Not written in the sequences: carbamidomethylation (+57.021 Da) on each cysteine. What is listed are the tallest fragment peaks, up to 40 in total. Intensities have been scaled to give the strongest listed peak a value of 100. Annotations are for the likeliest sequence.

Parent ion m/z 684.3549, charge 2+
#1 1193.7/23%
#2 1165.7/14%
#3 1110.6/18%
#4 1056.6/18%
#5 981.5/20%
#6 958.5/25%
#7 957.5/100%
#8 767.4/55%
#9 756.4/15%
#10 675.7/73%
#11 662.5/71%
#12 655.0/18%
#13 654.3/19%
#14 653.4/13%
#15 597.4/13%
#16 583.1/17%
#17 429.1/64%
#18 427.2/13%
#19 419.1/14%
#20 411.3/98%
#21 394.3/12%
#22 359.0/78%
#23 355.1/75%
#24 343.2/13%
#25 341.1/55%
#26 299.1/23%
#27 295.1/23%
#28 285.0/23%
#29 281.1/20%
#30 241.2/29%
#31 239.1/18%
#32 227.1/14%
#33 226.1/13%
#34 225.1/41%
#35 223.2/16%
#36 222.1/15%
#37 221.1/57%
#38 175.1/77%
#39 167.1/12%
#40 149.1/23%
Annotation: y1 = 175.1, y3 = 411.3, y7 = 767.4, y9 = 981.5, y10 = 1110.6, b9 = 957.5, b10 = 1056.6, b11 = 1193.7, b11(2+) = 597.4, y2-NH3 = 295.1, y3-NH3 = 394.3, y6-NH3 = 653.4, b2-NH3 = 241.2, a11 = 1165.7, prec-H2O(2+) = 675.7, b9 M+1 = 958.5
Best hit: TRETLPSGDVHR
Chance of being right: 99%
Calculated monoisotopic mass: 1366.6953 Da
Error: -0.1 ppm
Intensity explained: 46%
Bond coverage: 6 of 11
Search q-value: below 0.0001

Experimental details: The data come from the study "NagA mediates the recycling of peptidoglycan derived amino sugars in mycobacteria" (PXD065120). Derived from Mycolicibacterium smegmatis. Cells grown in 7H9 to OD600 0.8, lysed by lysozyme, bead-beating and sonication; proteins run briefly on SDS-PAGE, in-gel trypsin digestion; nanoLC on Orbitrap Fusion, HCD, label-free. Sample details: material: whole cells; medium: Middlebrook 7H9; time: mid-exponential phase (OD600 0.8); genotype: nagA deletion mutant. Enzyme: trypsin. Note that the instrument was Orbitrap Fusion. Fragment masses are of low resolution, good to about 0.5 m/z.